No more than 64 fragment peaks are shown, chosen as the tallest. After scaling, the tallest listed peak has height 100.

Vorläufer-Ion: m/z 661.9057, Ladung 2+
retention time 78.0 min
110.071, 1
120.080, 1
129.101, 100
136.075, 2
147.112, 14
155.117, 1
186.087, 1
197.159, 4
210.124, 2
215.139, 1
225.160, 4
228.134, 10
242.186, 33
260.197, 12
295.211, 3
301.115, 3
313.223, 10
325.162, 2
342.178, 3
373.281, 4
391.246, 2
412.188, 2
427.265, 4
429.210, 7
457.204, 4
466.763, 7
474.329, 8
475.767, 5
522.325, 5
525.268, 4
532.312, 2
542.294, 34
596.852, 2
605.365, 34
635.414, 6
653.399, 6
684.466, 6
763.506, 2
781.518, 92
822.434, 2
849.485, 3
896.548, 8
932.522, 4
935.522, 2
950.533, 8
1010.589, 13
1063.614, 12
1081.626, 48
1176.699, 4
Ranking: {"LKANDPPITLIK": "99%"}
Modified residues: none; Molecular formula: C61H107N15O17; Calculated monoisotopic mass: 1321.7969 Da; Intensity explained: 92%; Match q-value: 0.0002; Protein's organism: Heligmosomoides polygyrus; Observed mass: 1321.797 Da; Residues whose order the peaks leave open: P7-I8
Fragment annotation: 129.101 y1-H2O; 147.112 y1; 186.087 int AN; 215.139 int IT; 225.160 b2-NH3; 242.186 b2; 260.197 y2; 295.211 b3-H2O; 301.115 int AND; 313.223 b3; 373.281 y3; 427.265 b4; 429.210 int KAND; 466.763 b9-H2O²⁺; 474.329 y4; 475.767 b9²⁺; 525.268 b5-NH3; 532.312 b10²⁺; 542.294 b5; 596.852 y11-NH3²⁺; 605.365 y11²⁺; 635.414 int PPITLI; 653.399 parent-NH3²⁺; 684.466 y6; 763.506 y7-H2O; 781.518 y7; 849.485 b8; 896.548 y8; 932.522 b9-H2O; 950.533 b9; 1010.589 y9; 1063.614 b10; 1081.626 y10; 1176.699 b11

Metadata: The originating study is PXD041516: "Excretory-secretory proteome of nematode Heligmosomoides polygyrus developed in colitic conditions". The sample derives from Heligmosomoides polygyrus bakeri. Recorded for this sample: material: excretory-secretory products; time: L4 stage (6 days post infection). Peptides were generated by digestion with trypsin. Instrument used: LTQ Orbitrap Elite.